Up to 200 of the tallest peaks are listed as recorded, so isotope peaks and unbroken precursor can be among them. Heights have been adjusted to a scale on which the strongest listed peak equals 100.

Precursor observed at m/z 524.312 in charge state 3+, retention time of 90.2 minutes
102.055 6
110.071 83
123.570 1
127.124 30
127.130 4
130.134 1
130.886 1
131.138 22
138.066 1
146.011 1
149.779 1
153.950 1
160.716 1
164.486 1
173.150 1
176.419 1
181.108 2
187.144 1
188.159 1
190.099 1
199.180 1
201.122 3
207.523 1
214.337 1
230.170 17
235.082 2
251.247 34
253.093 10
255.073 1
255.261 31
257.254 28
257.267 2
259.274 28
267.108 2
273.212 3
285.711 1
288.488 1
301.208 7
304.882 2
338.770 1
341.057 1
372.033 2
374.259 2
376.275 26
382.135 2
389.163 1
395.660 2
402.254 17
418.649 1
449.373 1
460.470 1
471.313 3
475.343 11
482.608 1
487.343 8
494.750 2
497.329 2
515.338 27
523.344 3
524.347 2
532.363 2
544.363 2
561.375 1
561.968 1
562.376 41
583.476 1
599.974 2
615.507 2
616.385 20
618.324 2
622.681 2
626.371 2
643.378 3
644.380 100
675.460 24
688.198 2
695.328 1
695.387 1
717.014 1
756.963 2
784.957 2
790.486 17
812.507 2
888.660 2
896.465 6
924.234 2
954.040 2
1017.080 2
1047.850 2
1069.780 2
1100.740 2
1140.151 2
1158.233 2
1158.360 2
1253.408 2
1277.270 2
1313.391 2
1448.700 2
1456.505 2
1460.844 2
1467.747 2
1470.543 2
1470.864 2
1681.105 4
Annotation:
376.275 → y1 +K[TMT6plex]
475.343 → y2 +V
562.376 → y3 +S
675.460 → y4 +I
790.486 → y5 +D
301.208 → b1 +[TMT6plex]-A
402.254 → b2 +T
515.338 → b3 +L
644.380 → b4 +E
896.465 → b6 +HD
544.363 → y3-18
497.329 → b3-18
626.371 → b4-18
273.212 → a1
374.259 → a2
487.343 → a3
616.385 → a4
201.122 → internal-IS
253.093 → internal-HD
267.108 → internal-EH
382.135 → internal-EHD
102.055 → imm E
110.071 → imm H
230.170 → tag ion
127.124 → reporter ion
127.130 → reporter ion
130.134 → reporter ion
131.138 → reporter ion
Possible sequences:
  [TMT6plex]-ATLEHDISVK[TMT6plex] (confident)
Formula: C64[13C]8H121N15[15N]2O21 | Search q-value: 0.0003 | Protein match: Tektin (MGAL_10B037938, A0A8B6HQ37) | Location: 447-456 | Order not shown by the fragments: none

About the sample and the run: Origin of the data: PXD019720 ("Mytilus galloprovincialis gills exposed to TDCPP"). This one is from Mytilus galloprovincialis. Proteolytic enzyme: trypsin. Acquired on LTQ Orbitrap Elite.